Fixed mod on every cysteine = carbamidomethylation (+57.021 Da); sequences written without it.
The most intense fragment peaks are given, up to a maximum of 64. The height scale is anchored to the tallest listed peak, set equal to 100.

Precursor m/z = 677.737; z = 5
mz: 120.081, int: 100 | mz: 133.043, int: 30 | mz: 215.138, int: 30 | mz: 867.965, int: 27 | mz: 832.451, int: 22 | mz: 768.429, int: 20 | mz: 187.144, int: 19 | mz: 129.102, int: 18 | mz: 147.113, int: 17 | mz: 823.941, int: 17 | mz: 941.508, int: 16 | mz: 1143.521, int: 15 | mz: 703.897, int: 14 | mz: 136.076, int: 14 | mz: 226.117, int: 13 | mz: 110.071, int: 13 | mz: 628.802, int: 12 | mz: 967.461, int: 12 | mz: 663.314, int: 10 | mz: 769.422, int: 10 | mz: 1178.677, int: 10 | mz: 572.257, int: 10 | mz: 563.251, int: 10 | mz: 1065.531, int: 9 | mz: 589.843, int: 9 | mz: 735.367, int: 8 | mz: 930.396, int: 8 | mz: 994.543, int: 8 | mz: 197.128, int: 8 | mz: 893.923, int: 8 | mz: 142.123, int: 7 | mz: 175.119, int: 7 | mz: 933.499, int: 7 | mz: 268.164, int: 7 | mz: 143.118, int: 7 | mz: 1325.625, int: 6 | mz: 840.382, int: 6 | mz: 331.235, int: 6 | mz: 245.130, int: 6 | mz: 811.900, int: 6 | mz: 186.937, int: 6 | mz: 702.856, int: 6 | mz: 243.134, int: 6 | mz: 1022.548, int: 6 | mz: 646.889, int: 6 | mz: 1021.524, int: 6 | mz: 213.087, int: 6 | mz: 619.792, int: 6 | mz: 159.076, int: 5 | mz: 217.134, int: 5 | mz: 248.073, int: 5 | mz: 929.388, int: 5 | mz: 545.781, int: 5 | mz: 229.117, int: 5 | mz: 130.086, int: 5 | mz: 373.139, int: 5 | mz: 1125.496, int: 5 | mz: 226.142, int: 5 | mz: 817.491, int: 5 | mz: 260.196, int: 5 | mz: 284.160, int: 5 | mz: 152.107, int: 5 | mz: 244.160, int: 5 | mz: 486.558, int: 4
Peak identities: y1 +K 147.113; y2 +I 260.196; y3 +A 331.235; y8 994.543; y10 +AI 1178.677; y10^2+ 589.843; y12^2+ +DI 703.897; y13^2+ +E 768.429; y14^2+ +Q 832.451; y15^2+ +A 867.965; y16^2+ +F 941.508; y17^2+ +C 1021.524; b2 +LT 215.138; b11 1143.521; b11^2+ 572.257; b12^2+ +L 628.802; y1-H2O 129.102; y1-NH3 130.086; y7-NH3 817.491; y14-NH3^2+ 823.941; b2-H2O 197.128; b3-H2O 268.164; b11-H2O 1125.496; b11-H2O^2+ 563.251; b12-H2O^2+ 619.792; b13-H2O 1325.625; b13-H2O^2+ 663.314; a2 187.144; int. DI 229.117; imm. H 110.071; imm. F 120.081; imm. C(cam) 133.043
Assignment: LTAMATHSESNLSCFAQEDIAICRPHLAIK - 90%
Molecular formula: C144H234N42O46S3; Theoretical neutral mass: 3383.6425 Da; Protein: Protein 4.2 (EPB42, P16452); Protein positions: 564-593; Protein's organism: Homo sapiens; Neutral mass: 3383.649 Da; Residues the ladder does not order: L1-T2, A3-N11, D19-I20, A21-I22, C23-L27

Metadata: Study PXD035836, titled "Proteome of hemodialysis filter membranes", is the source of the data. Source species: Homo sapiens. Sample conditions: material: hemodialysis membrane eluate; clinical group: end stage renal disease; treatment: hemodialysis; extract: chaotropic buffer elution; time: day 5; method: Orbitrap Exploris 480 with FAIMS. Digestion protease: trypsin. Fragmentation used: HCD.